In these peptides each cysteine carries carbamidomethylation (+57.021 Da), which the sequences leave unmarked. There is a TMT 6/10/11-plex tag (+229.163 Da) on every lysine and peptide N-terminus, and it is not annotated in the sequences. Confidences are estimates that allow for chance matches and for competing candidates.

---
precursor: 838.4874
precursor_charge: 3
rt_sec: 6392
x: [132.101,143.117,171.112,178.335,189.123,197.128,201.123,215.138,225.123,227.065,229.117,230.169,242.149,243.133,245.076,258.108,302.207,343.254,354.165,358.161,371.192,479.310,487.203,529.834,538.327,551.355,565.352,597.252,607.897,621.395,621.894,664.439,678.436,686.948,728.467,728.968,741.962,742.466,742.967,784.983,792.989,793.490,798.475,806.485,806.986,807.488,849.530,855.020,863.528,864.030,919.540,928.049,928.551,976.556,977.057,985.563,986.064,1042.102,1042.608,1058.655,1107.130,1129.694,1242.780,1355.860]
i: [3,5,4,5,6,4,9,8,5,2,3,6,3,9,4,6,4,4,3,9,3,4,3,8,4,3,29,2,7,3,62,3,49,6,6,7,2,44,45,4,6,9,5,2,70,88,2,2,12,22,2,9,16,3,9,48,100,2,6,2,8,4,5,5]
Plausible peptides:
  IQKETALLQELEDLELGI [near certain, 99%]
Calculated monoisotopic mass: 2512.4406 Da; Intensity explained: 88%; Cleavages seen: 15 of 17; From protein: Eukaryotic translation initiation factor 2A (EIF2A, Q9BY44); Position in protein: 568-585; Organism: Homo sapiens; Precursor neutral mass: 2512.440 Da; Residues whose order the peaks leave open: Q2-E4
Fragment assignments:
y1: 132.101
y2: 189.123
y3: 302.207
b1: 343.254
b4²⁺: 479.310
b5: 1058.655
b5²⁺: 529.834
b6: 1129.694
b6²⁺: 565.352
b7: 1242.780
b7²⁺: 621.894
b8: 1355.860
b8²⁺: 678.436
b9²⁺: 742.466
b10²⁺: 806.986
b11²⁺: 863.528
b12²⁺: 928.049
b13²⁺: 985.563
b14²⁺: 1042.102
y2-H2O: 171.112
b10-NH3²⁺: 798.475
b11-NH3²⁺: 855.020
b12-NH3²⁺: 919.540
b13-H2O²⁺: 976.556
b13-NH3²⁺: 977.057
int. DL-CO: 201.123
int. EL-CO: 215.138
int. EL-H2O: 225.123
int. ED-H2O: 227.065
int. DL: 229.117
int. LQ: 242.149
int. EL: 243.133
int. ED: 245.076
int. QE: 258.108
int. LED: 358.161
int. LQE: 371.192
int. ELED: 487.203
intact tag: 230.169
b9²⁺ 13C: 742.967
b10²⁺ 13C: 807.488
b11²⁺ 13C: 864.030
b12²⁺ 13C: 928.551
b13²⁺ 13C: 986.064

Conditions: Derived from Homo sapiens. Conditions of this sample: material: cultured cells. The proteins underwent trypsin digestion. Peptides were fragmented with HCD and the spectra were recorded on Orbitrap Fusion Lumos.